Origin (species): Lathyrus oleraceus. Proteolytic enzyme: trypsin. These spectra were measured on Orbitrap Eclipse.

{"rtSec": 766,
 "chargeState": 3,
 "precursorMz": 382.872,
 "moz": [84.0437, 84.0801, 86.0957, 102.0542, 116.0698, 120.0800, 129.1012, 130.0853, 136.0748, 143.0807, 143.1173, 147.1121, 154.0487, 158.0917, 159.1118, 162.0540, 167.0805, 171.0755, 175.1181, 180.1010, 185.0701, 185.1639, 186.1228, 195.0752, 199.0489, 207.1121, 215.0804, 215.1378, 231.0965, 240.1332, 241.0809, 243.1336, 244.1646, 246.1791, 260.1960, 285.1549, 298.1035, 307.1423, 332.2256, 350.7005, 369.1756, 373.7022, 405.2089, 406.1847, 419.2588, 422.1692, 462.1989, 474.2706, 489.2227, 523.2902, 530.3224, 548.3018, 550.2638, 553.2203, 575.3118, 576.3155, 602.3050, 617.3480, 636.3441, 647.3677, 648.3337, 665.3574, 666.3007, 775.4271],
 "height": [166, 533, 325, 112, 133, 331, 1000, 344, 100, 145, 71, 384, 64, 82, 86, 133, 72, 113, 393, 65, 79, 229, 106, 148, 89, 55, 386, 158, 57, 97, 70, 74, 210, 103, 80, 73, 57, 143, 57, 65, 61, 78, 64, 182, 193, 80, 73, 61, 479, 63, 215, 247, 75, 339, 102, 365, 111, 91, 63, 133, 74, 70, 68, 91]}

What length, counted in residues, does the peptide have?
11 residues in total.

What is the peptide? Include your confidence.
  LEEGAVESGKK 0.99

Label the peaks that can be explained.
129.10 [y(1)-H2O]; 84.08 [Imm-K-NH3]; 147.11 [y(1)]; 130.09 [y(1)-NH3]; 86.10 [Imm-L/I]; 548.30 [y(5)]; 419.26 [y(4)]; 84.04 [Imm-E-H2O]; 215.14 [a(2)]; 647.37 [y(6)]; 102.05 [Imm-E]; 775.43 [y(8)]; 243.13 [b(2)]; 350.70 [y(7)-H2O^2]; 332.23 [y(3)]

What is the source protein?
prolycopene isomerase (KIW84_062501, A0A9D4W8L5, Pisum sativum), residues 93 to 103.

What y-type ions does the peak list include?
y1, y3, y4, y5, y6 and y8.

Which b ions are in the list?
b2.